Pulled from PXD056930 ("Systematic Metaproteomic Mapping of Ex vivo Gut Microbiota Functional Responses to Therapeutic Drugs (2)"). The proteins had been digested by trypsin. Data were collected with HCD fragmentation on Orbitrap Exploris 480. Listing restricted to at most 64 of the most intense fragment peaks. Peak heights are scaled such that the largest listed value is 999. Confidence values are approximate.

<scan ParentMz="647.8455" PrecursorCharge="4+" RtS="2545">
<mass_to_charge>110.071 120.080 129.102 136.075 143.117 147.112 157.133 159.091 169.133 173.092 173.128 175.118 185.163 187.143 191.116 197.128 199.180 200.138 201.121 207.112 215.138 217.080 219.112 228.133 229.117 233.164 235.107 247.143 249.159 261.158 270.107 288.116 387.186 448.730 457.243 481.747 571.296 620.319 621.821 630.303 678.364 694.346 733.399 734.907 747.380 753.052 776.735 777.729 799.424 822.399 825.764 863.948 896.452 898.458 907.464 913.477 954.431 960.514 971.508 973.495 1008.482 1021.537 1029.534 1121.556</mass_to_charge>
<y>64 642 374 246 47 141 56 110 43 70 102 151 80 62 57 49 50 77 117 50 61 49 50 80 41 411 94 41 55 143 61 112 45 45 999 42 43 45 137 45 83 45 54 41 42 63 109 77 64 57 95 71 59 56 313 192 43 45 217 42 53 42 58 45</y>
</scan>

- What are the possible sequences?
  IFADTVKSEELLTLDPEEINRR
ID confidence: 99%

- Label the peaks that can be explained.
  457.243,y7 2+
120.080,F immonium
233.164,a2
907.464,y15 2+
971.508,y16 2+
913.477,y7
175.118,y1
261.158,b2
621.821,y10 2+
201.121,int(TV)
288.116,int(ADT)
776.735,y20 3+
173.128,int(TV-CO)
825.764,y21 3+
678.364,y11 2+
228.133,int(IN)
200.138,int(IN-CO)
863.948,y14 2+
799.424,y13 2+
753.052,y19 3+
187.143,int(LT-CO)
270.107,int(ADT-H2O)
215.138,int(LT)
896.452,y7-NH3
191.116,int(FA-CO)
898.458,y15-H2O 2+
219.112,int(FA)
217.080,int(DT)
197.128,int(LT-H2O)
448.730,y7-NH3 2+
387.186,int(ADTV)
571.296,y9 2+
973.495,b9-H2O
734.907,y12 2+
229.117,int(LD)

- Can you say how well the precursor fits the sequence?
  Using the theoretical m/z of 647.8446, one obtains an error of +1.4 ppm.

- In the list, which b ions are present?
  b2.

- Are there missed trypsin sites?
  2 left uncut: after K7 and R21.